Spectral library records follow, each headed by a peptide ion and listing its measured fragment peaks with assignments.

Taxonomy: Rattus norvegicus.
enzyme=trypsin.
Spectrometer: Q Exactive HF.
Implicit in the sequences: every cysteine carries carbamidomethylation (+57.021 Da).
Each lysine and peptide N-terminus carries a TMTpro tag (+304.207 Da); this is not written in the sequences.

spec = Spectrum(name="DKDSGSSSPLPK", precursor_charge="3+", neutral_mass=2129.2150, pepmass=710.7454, MZ=np.array([110.071, 183.149, 230.170, 233.180, 305.214, 323.225, 387.237, 388.236, 388.288, 393.253, 420.241, 451.320, 547.370, 548.373, 661.457, 750.432, 758.509, 807.435, 812.452, 845.541, 853.387, 951.034, 967.570, 1111.625, 1163.659, 1194.574, 1198.657, 1211.579, 1216.598, 1257.694, 1267.679, 1285.688, 1306.649, 1344.726, 1354.709, 1372.720, 1393.722, 1398.742, 1407.769, 1421.718, 1426.735, 1451.763, 1469.773, 1554.862, 1582.857, 1710.990, 1744.938, 1790.935, 1807.953, 1808.948, 1813.975, 1815.971, 1816.976, 1819.985, 1820.984, 1826.014, 1898.050, 1951.069, 1956.087, 1969.085, 1973.098, 2002.095, 2112.212, 2129.219]), int=np.array([0.051, 0.041, 0.134, 0.053, 0.085, 0.091, 0.033, 0.071, 0.048, 0.063, 0.076, 0.126, 0.041, 0.952, 0.049, 0.061, 0.245, 0.031, 0.037, 0.061, 0.034, 0.043, 0.178, 0.042, 0.076, 0.035, 0.088, 0.044, 0.074, 0.056, 0.057, 0.154, 0.060, 0.180, 0.267, 0.360, 0.040, 0.048, 0.039, 0.091, 0.150, 0.090, 0.063, 0.210, 0.353, 0.049, 0.032, 0.032, 0.045, 0.142, 0.031, 0.038, 0.084, 0.062, 0.085, 0.049, 0.041, 0.060, 0.118, 0.552, 0.928, 0.033, 0.055, 1.000]), assignment=["", "", "", "", "whole tag", "", "", "", "", "", "b1", "y1", "", "y2", "y3", "", "y4", "", "", "y5", "", "", "b3", "b5", "y9", "", "b6", "", "", "a7", "b7-H2O", "b7", "", "a8", "b8-H2O", "b8", "", "", "", "", "", "b9-H2O", "b9", "a10", "b10", "y11", "", "", "", "", "", "", "", "", "", "", "", "", "", "", "", "", "", ""])
Certainty: firm, 99%